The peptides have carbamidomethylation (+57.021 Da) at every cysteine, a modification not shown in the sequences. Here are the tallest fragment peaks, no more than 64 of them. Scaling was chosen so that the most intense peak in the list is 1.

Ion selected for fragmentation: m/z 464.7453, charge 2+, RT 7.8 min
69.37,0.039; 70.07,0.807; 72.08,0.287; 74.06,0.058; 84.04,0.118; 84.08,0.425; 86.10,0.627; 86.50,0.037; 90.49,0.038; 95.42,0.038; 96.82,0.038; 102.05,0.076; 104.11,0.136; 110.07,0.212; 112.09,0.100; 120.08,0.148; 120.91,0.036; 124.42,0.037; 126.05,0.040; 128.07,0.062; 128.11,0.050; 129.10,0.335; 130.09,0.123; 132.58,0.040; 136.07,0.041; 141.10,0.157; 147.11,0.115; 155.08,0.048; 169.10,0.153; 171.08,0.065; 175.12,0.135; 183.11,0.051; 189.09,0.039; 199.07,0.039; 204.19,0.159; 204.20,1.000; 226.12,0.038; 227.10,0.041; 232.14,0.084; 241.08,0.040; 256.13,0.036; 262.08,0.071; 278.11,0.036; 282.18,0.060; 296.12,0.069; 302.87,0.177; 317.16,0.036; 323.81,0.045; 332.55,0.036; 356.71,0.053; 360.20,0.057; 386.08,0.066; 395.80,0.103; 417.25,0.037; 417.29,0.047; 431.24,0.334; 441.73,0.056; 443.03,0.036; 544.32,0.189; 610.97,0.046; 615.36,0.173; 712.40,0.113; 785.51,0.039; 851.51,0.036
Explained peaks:
ion	m/z
y1 +R	175.12
y2 +G	232.14
y3 +Q	360.20
y4 +A	431.24
y5 +I	544.32
y6 +A	615.36
y7 +P	712.40
y7 2+	356.71
b2-H2O	199.07
b3-H2O	296.12
a1	102.05
a2	189.09
SPA internal	256.13
PAI internal	282.18
immonium P	70.07
immonium E-H2O	84.04
immonium L/I	86.10
immonium R-NH3	112.09
Best hit: ESPAIAQGR (0.99)
Monoisotopic mass: 927.4774 Da
Mass error: -1.4 ppm
Intensity explained: 39%
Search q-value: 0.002
Precursor neutral mass: 927.476 Da

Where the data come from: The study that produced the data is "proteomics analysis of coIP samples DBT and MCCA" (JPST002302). Sampled organism(s): Mus musculus. Proteins were digested with trypsin. Data were collected with HCD fragmentation on Q Exactive.